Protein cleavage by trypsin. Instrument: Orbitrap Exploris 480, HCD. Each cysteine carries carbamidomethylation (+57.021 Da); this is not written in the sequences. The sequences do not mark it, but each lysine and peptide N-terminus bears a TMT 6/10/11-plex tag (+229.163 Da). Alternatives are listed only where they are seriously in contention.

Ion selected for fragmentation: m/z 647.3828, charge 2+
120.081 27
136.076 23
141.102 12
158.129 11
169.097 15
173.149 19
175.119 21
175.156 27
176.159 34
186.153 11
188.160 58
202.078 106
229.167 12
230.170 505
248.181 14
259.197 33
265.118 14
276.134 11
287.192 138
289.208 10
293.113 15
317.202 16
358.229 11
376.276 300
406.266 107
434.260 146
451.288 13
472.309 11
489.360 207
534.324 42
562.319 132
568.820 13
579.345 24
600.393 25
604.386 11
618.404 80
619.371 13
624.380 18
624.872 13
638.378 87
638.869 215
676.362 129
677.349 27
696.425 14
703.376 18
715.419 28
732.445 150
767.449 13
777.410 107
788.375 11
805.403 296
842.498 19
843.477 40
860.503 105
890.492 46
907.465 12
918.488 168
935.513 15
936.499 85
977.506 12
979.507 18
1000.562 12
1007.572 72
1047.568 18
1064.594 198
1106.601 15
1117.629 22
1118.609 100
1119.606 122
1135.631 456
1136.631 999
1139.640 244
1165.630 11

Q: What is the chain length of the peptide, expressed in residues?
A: The peptide has 7 residues.

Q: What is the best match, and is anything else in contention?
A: GFQNELK
Posterior probability: 99%

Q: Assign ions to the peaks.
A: imm(F) = 120.08, whole tag = 230.17, a1 = 259.20, FQ internal = 276.13, b1 = 287.19, y1 = 376.28, a2 = 406.27, b2 = 434.26, y2 = 489.36, a3 = 534.32, b3 = 562.32, y3-H2O = 600.39, y3 = 618.40, prec-H2O 2+ = 638.38, prec-NH3 2+ = 638.87, b4 = 676.36, y4-NH3 = 715.42, y4 = 732.45, a5 = 777.41, b5-NH3 = 788.38, b5 = 805.40, y5-H2O = 842.50, y5-NH3 = 843.48, y5 = 860.50, a6 = 890.49, b6 = 918.49, y6 = 1007.57

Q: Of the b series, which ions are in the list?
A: b1, b2, b3, b4, b5 and b6.